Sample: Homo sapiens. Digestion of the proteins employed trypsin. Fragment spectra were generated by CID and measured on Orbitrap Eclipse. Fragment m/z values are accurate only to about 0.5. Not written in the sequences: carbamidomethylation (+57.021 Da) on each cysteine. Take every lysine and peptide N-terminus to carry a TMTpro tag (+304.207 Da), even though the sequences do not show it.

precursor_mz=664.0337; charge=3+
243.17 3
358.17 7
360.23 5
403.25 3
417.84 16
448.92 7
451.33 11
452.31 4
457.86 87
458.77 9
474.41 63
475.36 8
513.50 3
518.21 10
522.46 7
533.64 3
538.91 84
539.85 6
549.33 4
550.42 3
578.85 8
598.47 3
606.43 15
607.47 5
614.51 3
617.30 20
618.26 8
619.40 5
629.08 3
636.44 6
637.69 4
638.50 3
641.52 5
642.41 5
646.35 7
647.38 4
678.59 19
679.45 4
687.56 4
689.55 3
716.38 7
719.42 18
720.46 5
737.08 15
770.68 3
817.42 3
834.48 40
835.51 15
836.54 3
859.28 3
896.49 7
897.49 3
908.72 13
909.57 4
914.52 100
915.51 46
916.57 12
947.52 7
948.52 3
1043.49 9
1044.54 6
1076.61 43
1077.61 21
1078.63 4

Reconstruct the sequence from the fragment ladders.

At charge 3+, a precursor m/z of 664.0337 gives a neutral mass of 1989.079 Da.

y ions read from the C-terminal end; the starting point is water plus a proton (19.018):
y? 403.25: +384.23 = an unresolved gap
y? 518.21: +114.96 = D
y? 617.30: +99.09 = V
y? 716.38: +99.08 = V
y? 817.42: +101.04 = T
y? 914.52: +97.10 = P
y? 1043.49: +128.97 = E
MH+ minus the last y ion: 946.60 = an unresolved gap

Start at 1.007 (a proton) and follow the b series from the N-terminus:
b? 606.43: +605.42 = perhaps D + W, after taking off the terminal +304.21 (order unknown)
b? 719.42: +112.99 = L/I
b? 834.48: +115.06 = D
b? 947.52: +113.04 = L/I
b? 1076.61: +129.09 = E

What the steps support is (605.42 Da)LDLEPTVVD(384.23 Da); they leave the rest open. Read L as L or I.

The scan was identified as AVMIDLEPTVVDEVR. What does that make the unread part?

(tmtpro)-AVM weighs 605.353, for the gap of 605.42.
EVR weighs 384.212, for the gap of 384.23.
Calculated mass 1989.078 Da; observed 1989.079 Da.

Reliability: near certain
What each peak is:
m/z 403.25: y3
m/z 417.84: b5++
m/z 457.86: y8++
m/z 474.41: b6++
m/z 518.21: y4
m/z 522.46: y9++
m/z 538.91: b7++
m/z 606.43: b3
m/z 607.47: b3 M+1
m/z 617.30: y5
m/z 618.26: y5 M+1
m/z 636.44: y11++
m/z 678.59: b10-H2O++
m/z 687.56: b10++
m/z 716.38: y6
m/z 719.42: b4
m/z 720.46: b4 M+1
m/z 737.08: b11++
m/z 817.42: y7
m/z 834.48: b5
m/z 835.51: b5 M+1
m/z 896.49: y8-H2O
m/z 908.72: b14++
m/z 914.52: y8
m/z 915.51: y8 M+1
m/z 947.52: b6
m/z 948.52: b6 M+1
m/z 1043.49: y9
m/z 1044.54: y9 M+1
m/z 1076.61: b7
m/z 1077.61: b7 M+1